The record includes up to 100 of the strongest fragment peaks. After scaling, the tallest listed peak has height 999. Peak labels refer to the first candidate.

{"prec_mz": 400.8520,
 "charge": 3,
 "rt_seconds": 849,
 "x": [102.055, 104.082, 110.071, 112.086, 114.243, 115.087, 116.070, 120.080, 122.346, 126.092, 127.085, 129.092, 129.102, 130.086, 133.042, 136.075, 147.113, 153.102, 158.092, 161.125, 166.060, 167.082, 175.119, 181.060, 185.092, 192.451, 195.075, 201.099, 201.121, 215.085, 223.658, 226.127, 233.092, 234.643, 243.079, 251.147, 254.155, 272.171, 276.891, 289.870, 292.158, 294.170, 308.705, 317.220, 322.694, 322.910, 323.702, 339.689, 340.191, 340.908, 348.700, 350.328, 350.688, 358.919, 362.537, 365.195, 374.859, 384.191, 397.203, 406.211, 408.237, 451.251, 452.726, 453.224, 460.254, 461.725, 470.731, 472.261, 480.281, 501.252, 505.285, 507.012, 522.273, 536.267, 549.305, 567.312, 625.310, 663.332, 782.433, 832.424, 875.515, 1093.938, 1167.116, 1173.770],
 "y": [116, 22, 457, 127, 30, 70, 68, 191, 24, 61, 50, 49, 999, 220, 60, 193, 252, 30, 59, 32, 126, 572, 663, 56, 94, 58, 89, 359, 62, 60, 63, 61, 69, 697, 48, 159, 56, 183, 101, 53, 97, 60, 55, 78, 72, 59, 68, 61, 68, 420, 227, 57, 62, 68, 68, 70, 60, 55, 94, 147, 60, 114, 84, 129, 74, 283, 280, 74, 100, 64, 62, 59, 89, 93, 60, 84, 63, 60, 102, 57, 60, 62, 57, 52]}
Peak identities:
234.643  y3²⁺
175.119  y1
110.071  Imm-H
461.725  y7-H2O²⁺
470.731  y7²⁺
348.700  y5²⁺
406.211  y6²⁺
112.086  Imm-R-NH3
102.055  a1
451.251  y3-NH3
292.158  y4²⁺
397.203  y6-H2O²⁺
233.092  a2
340.191  y5-NH3²⁺
339.689  y5-H2O²⁺
226.127  y3-NH3²⁺
158.092  y1-NH3
243.079  b2-H2O
ID: EMEDIDHRR (0.99)
PTMs: none
Formula: C47H77N17O18S
Calculated monoisotopic mass: 1199.5353 Da
Bond coverage: 6 of 8
Stretches of unproven order: E1-M2, H7-R8

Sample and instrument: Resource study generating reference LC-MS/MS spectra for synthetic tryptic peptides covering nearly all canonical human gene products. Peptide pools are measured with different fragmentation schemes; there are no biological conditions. Recorded for this sample: run type: standard. The spectra were recorded with HCD fragmentation. The sample consists of synthetic peptides.